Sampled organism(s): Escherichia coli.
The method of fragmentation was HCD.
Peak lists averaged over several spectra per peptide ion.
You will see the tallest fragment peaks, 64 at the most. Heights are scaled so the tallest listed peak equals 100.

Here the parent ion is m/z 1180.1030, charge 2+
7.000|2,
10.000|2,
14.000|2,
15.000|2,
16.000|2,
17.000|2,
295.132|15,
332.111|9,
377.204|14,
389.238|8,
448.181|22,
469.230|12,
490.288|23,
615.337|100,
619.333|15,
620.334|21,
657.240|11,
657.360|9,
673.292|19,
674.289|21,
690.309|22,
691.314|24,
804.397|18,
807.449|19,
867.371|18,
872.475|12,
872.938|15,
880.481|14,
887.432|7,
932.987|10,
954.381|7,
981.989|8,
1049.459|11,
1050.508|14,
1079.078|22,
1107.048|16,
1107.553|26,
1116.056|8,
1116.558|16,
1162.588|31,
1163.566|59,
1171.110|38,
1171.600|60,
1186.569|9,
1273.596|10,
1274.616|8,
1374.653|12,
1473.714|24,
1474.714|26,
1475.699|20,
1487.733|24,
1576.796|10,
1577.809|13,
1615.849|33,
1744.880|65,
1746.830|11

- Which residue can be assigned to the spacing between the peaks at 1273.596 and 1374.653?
  The difference is 101.057, which corresponds to threonine (T), residue mass 101.048.

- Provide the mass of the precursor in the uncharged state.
  2358.191 Da, the result of (m/z minus 1.00728) times 2.

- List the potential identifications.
  SDEVLSDRVNASTLKEPEEIK (high, 99%)

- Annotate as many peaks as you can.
  615.34 -> y5 | 1744.88 -> b16 | 1171.60 -> parent-17^2 | 1171.11 -> parent-18^2 | 1615.85 -> b15 | 1107.55 -> b20^2 13C | 1487.73 -> b14 | 1079.08 -> y19^2 | 807.45 -> y14^2 | 1107.05 -> b20^2 | 872.94 -> b16^2 | 1050.51 -> b19^2 | 469.23 -> internal PEEI | 1374.65 -> b13 | 872.48 -> y7 | 1273.60 -> b12 | 1186.57 -> b11 | 332.11 -> b3 | 389.24 -> y3 | 1274.62 -> b12 13C

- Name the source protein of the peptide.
  Glycine--tRNA ligase beta subunit (glyS, P00961), residues 593 to 613.

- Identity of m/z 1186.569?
  m/z 1186.569, ion b11, the first 11 residues (SDEVLSDRVNA), charge 1+.

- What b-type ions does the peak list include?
  b3, b11, b12, b13, b14, b15, b16, b19 and b20.